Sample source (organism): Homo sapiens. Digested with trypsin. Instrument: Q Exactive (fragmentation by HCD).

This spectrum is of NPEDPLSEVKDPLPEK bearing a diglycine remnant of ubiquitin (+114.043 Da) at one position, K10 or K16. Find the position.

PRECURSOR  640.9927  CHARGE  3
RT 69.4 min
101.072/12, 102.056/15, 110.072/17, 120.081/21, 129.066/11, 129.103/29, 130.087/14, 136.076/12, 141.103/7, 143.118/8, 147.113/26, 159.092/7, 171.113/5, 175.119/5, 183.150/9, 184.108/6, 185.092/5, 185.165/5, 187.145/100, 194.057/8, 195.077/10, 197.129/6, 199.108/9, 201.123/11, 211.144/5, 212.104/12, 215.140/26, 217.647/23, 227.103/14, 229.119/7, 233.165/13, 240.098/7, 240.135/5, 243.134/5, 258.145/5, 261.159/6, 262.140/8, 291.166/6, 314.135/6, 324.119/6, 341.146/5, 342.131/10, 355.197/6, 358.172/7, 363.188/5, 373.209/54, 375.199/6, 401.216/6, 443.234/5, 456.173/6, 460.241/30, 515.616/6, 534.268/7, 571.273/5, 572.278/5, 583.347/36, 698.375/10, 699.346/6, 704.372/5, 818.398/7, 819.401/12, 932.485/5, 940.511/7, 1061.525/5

Judged by y(1) at 147.113, y(3) at 373.209 and y(5) at 583.347, the fit is to K10 and not to K16. The site is K10: NPEDPLSEVK[GG]DPLPEK.

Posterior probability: 0.99
Peak assignments: imm(E) (102.056), y(1)-H2O (129.103), y(1)-NH3 (130.087), y(1) (147.113), a(2) (184.108), b(2)-NH3 (195.077), b(2) (212.104), y(2)-H2O (258.145), b(3)-NH3 (324.119), b(3) (341.146), internal PED (342.131), y(3)-H2O (355.197), y(3) (373.209), b(4) (456.173), y(5) (583.347), y(6) (698.375), y(7) (940.511)